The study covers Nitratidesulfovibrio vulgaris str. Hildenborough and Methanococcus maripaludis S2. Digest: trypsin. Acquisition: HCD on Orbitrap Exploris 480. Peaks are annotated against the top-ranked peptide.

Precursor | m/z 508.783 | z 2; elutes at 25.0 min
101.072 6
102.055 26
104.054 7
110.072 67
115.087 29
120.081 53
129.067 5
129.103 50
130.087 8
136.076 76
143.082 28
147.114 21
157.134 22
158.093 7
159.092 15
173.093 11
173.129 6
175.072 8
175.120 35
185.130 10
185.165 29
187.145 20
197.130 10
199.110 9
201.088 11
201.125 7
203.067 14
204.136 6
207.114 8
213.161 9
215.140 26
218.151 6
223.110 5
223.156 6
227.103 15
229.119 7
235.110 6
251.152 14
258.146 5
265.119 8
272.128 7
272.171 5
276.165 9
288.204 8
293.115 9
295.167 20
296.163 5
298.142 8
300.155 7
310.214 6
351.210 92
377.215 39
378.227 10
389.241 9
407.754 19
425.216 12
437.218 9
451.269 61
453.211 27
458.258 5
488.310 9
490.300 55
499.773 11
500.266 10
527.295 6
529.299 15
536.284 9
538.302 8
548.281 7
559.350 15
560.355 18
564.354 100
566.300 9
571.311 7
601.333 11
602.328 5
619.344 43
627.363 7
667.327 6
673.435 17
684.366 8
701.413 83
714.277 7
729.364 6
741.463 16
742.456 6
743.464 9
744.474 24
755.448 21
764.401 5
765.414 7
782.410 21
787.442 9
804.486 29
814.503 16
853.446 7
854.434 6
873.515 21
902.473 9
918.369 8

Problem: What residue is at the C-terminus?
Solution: Arginine (R).

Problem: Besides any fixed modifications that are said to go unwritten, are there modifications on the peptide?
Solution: None to report.

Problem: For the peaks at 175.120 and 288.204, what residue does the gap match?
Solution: Delta = 113.084; match: leucine or isoleucine (L/I) (residue mass 113.084).

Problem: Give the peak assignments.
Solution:
y1 +R	175.120
y2 +L	288.204
y3 +Y	451.269
y4 +L	564.354
y5 +H	701.413
y5^2+	351.210
y6 +L	814.503
y6^2+	407.754
b2 +DS	203.067
b4 +LH	453.211
b5 +L	566.300
b6 +Y	729.364
y1-17	158.093
b3-18	298.142
b5-18	548.281
a2	175.072
a4	425.216
a5	538.302
precursor-18^2+	499.773
precursor-17^2+	500.266
immonium H	110.072
immonium Y	136.076

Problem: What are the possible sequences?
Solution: DSLHLYLR
Certainty: 99%

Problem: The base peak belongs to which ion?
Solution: You are looking at y4 at m/z 564.354, which corresponds to the last 4 residues (LYLR), charge 1+.

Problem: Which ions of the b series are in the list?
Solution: b2, b4, b5 and b6.

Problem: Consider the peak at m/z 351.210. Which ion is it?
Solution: m/z 351.210 is identified as y5^2+, representing the last 5 residues (HLYLR), charge 2+.